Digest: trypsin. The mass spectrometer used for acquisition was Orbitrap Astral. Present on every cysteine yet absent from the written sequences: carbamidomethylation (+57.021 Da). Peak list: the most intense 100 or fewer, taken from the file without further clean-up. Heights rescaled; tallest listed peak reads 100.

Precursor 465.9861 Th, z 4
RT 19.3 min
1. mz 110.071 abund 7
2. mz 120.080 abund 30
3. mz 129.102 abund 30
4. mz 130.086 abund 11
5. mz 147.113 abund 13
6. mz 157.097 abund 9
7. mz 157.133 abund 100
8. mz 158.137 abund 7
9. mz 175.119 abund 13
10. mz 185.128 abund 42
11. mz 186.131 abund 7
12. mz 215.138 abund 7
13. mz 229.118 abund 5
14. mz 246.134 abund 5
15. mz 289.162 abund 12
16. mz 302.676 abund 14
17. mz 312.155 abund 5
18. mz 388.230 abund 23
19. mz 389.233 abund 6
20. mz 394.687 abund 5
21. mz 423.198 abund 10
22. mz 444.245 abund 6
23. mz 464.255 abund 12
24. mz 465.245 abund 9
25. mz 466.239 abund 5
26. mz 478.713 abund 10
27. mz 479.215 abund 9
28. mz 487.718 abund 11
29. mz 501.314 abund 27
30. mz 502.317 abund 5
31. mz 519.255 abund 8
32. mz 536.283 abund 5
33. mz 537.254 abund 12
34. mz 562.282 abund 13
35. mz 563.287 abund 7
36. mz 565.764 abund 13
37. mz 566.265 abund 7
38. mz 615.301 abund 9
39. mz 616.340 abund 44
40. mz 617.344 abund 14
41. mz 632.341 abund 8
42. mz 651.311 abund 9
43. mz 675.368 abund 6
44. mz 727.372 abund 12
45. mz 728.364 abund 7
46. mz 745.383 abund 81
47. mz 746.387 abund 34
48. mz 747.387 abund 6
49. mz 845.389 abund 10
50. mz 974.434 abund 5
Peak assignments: y1-H2O = 129.10 | imm. F = 120.08 | y1 = 147.11 | y11 2+ = 565.76 | y10 2+ = 537.25 | y1-NH3 = 130.09 | y9 2+ = 487.72 | y8 2+ = 423.20 | y9-H2O 2+ = 478.71 | y8 = 845.39 | y12 2+ = 615.30 | y6 = 651.31 | y9-H2O 2+ 13C = 479.22 | b4 = 519.26 | b5 = 632.34 | y11 2+ 13C = 566.27 | imm. H = 110.07 | y5 = 536.28 | y7 2+ = 394.69 | y9 = 974.43
Top candidate: FKNEIVGVEGHDANGFK, 99%
Formula: C83H125N23O26; Mass error: -0.7 ppm; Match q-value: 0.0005; Neutral mass: 1859.915 Da